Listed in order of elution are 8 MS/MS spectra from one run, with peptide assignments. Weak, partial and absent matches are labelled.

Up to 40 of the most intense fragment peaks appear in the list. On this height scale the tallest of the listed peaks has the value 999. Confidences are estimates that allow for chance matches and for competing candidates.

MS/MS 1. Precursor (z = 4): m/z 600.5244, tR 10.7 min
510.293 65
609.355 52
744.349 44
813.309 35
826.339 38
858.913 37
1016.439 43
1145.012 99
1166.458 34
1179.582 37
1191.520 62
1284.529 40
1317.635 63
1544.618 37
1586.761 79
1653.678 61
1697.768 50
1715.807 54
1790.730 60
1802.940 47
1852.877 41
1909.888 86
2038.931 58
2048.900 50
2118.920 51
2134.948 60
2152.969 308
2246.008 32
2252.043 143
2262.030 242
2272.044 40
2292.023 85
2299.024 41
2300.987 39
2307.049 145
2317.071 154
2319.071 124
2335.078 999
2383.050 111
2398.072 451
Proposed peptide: M[Oxidation]VNEGHEVGNHTW[Dioxidation]NHVYLSK (80%)
Fragment matches:
- 2152.969: y18
- 2252.043: y19
- 1909.888: y16
- 1586.761: y13
- 510.293: y4
- 1653.678: b14
- 1790.730: b15
- 2134.948: y18-H2O
- 2038.931: y17
- 1715.807: y14
- 609.355: y5
- 744.349: y12++
- 1852.877: y15
- 1179.582: y9
- 813.309: b7

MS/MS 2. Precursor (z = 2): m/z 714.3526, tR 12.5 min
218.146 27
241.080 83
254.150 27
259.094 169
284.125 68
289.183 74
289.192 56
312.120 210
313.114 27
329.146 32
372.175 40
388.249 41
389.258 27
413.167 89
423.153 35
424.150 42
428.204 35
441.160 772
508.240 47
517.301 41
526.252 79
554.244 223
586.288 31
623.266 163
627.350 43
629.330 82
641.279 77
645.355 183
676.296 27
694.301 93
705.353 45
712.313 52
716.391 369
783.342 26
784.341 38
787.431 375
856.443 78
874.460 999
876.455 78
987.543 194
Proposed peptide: [Glu->pyro-Glu]-EAEELSAAQEVAAK (75%)
Fragment matches:
- 874.460: y9
- 441.160: b4
- 787.431: y8
- 716.391: y7
- 554.244: b5
- 312.120: b3
- 987.543: y10
- 645.355: y6
- 259.094: internal-EE
- 623.266: b6-H2O
- 694.301: b7-H2O
- 413.167: a4
- 241.080: internal-EE-H2O
- 526.252: a5
- 856.443: y9-H2O
- 641.279: b6
- 289.183: y3
- 284.125: a3
- 712.313: b7
- 705.353: precursor-H2O++
- 627.350: y6-H2O
- 388.249: y4
- 517.301: y5
- 372.175: internal-EEL
- 423.153: b4-H2O
- 329.146: internal-AQE
- 218.146: y2
- 783.342: b8

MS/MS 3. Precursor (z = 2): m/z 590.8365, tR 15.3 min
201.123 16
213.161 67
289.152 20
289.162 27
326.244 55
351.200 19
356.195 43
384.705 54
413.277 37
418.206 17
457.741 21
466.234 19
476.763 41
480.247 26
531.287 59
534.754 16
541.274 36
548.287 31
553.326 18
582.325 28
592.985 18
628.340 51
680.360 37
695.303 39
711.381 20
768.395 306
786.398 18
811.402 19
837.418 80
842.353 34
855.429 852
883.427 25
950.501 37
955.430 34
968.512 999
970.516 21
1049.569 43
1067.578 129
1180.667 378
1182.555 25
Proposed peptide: LVLSGT[Dehydrated]PIENR (90%)
PTMs: dehydration on T6
Monoisotopic mass: 1179.6612 Da
Bond coverage: 9 of 10
Fragment matches:
- 968.512: y9
- 855.429: y8
- 1180.667: precursor
- 768.395: y7
- 1067.578: y10
- 837.418: y8-H2O
- 213.161: b2
- 531.287: y4
- 326.244: b3
- 384.705: y7++
- 628.340: y5
- 1049.569: y10-H2O
- 356.195: y6++
- 413.277: b4
- 950.501: y9-H2O
- 582.325: precursor-NH3++
- 289.162: y2
- 711.381: y6
- 351.200: internal-GT[Dehydrated]PI
- 553.326: b6
- 418.206: y3
- 201.123: internal-LS

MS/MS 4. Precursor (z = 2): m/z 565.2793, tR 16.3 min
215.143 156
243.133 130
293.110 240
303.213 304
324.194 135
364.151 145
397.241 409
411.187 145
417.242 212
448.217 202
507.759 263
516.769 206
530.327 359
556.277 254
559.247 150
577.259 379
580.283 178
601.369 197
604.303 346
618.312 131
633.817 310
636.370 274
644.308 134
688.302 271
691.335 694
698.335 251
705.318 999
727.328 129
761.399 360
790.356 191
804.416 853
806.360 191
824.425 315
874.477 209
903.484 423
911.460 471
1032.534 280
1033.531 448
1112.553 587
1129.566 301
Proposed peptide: LN[Ammonia-loss]LTQEWDK (70%)
Fragment matches:
- 705.318: y5
- 577.259: y4
- 556.277: precursor-H2O++
- 448.217: y3
- 806.360: y6
- 559.247: y4-H2O
- 324.194: b3

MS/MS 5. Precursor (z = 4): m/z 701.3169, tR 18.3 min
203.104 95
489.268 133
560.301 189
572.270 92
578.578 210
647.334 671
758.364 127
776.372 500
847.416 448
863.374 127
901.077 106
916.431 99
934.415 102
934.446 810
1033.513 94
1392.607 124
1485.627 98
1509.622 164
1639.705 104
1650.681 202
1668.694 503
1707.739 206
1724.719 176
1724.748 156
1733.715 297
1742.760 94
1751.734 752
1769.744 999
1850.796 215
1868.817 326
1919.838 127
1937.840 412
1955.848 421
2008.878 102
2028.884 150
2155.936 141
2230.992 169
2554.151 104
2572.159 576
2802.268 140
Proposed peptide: TEGGNISLGDNSVLDGTTVSAESADLNK with a calcium ion in place of two protons (+37.947 Da); the site is not settled (40%)
Fragment matches:
- 1769.744: b18
- 934.446: y9
- 1751.734: b18-H2O
- 647.334: y6
- 2572.159: y26
- 1668.694: b17
- 776.372: y7
- 847.416: y8
- 1955.848: b20
- 1937.840: b20-H2O
- 1868.817: b19
- 1850.796: b19-H2O
- 1650.681: b17-H2O
- 560.301: y5
- 2230.992: y22
- 2155.936: b22
- 2802.268: precursor
- 489.268: y4
- 758.364: y7-H2O
- 2554.151: y26-H2O
- 2008.878: b21-H2O
- 916.431: y9-H2O
- 203.104: a2
- 1033.513: y10
- 572.270: b6

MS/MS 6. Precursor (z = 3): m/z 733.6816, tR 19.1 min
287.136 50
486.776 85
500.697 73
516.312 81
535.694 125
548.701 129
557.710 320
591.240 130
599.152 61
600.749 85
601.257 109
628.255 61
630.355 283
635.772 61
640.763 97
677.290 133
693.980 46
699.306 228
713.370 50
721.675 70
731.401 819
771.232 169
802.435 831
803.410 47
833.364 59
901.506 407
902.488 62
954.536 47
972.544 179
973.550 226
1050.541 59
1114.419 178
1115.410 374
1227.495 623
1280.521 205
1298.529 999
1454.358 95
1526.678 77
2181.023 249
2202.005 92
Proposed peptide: SGETEDATIADIAVATNAGQIK with an aluminium ion in place of three protons (+23.958 Da); the site is not settled (40%)
Fragment matches:
- 1298.529: b13
- 802.435: y8
- 731.401: y7
- 1227.495: b12
- 901.506: y9
- 630.355: y6
- 1280.521: b13-H2O
- 972.544: y10
- 486.776: y10++
- 516.312: y5
- 287.136: internal-ATN
- 954.536: y10-H2O

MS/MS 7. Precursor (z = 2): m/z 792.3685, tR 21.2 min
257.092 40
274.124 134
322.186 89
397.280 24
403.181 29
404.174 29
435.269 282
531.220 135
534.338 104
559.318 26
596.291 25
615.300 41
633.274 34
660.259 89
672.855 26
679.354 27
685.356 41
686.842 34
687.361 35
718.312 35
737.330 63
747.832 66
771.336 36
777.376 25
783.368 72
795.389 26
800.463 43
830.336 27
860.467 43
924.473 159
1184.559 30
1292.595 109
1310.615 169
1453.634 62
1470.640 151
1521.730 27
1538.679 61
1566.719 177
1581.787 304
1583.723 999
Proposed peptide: LC[Carbamidomethyl]QEEGM[Oxidation]WVLFR (45%) or IC[Carbamidomethyl]QEEGM[Oxidation]WVLFR (45%) or LC[Carbamidomethyl]QEEGMW[Oxidation]VLFR (10%)
Fragment matches under the best match:
- 1583.723: precursor
- 435.269: y3
- 1310.615: y10
- 924.473: y7
- 1470.640: y11
- 531.220: b4
- 274.124: b2
- 1292.595: y10-H2O
- 534.338: y4
- 660.259: b5
- 322.186: y2
- 783.368: precursor-H2O++

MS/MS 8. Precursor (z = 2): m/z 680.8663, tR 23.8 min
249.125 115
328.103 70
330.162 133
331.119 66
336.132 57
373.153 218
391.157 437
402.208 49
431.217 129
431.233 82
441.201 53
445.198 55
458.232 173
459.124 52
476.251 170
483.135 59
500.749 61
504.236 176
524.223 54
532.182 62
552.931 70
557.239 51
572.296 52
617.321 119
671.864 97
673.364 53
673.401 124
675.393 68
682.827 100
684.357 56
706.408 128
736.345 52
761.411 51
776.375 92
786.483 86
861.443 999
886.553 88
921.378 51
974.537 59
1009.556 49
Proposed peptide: PIDDTIAFLIDK (60%)
Fragment matches:
- 706.408: y6
- 671.864: precursor-H2O++
- 441.201: b4

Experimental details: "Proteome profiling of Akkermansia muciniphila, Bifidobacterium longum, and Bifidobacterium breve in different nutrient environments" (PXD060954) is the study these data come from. Biological source: Akkermansia muciniphila ATCC BAA-835. Recorded for this sample: strain: ATCC BAA-835; treatment: monoculture; medium: BHI base medium; material: cell pellet; time: 24 h. The protease here was trypsin. MS used: timsTOF Pro.